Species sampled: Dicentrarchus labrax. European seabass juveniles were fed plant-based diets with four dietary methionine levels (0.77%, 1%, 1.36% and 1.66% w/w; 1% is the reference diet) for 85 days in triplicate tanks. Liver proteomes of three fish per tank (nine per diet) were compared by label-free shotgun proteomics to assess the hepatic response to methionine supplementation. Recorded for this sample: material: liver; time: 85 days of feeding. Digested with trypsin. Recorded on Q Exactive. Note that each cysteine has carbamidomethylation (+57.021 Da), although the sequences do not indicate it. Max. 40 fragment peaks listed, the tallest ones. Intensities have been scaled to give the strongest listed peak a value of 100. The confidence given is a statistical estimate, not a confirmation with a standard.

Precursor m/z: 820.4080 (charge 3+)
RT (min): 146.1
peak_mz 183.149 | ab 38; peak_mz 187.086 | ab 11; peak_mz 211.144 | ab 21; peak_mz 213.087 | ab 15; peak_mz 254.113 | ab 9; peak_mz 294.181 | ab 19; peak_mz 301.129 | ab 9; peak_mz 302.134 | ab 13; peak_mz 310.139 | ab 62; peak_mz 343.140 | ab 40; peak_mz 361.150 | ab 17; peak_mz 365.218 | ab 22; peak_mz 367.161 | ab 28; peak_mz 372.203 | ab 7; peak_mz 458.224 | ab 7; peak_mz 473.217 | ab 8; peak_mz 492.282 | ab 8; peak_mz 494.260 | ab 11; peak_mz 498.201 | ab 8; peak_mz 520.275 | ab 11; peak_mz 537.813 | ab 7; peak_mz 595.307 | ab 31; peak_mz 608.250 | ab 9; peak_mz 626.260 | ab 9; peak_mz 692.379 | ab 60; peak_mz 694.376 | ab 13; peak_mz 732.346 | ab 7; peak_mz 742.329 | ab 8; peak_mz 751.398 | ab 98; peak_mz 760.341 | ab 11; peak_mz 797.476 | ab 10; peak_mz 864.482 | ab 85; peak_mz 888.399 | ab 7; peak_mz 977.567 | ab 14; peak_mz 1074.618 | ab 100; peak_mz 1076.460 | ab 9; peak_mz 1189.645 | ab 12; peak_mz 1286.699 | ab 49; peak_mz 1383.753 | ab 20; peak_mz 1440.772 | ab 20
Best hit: SSWWGGVQMGPPDPILGVTEAFK - 0.99
Mods: none
Molecular formula: C114H167N27O32S
Precursor mass error: +1.2 ppm
Explained intensity: 91%
Bond coverage: 16 of 22
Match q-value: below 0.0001
From protein: Aspartate aminotransferase (LOC127351628, A0A8C4EX55)
Taxon: Dicentrarchus labrax
Measured neutral mass: 2458.202 Da
Annotated peaks: 183.15 = internal PI-CO, 211.14 = internal PI, 213.09 = internal PD, 294.18 = y2, 301.13 = internal WGG, 302.13 = internal TEA, 310.14 = internal PPD, 343.14 = b3-H2O, 361.15 = b3, 365.22 = y3, 367.16 = internal GPPD, 494.26 = y4, 520.28 = internal PPDPI, 537.81 = y10++, 595.31 = y5, 692.38 = y13++, 694.38 = y6, 732.35 = a7, 742.33 = b7-H2O, 751.40 = y7, 760.34 = b7, 864.48 = y8, 888.40 = b8, 977.57 = y9, 1074.62 = y10, 1076.46 = b10, 1189.65 = y11, 1286.70 = y12, 1383.75 = y13, 1440.77 = y14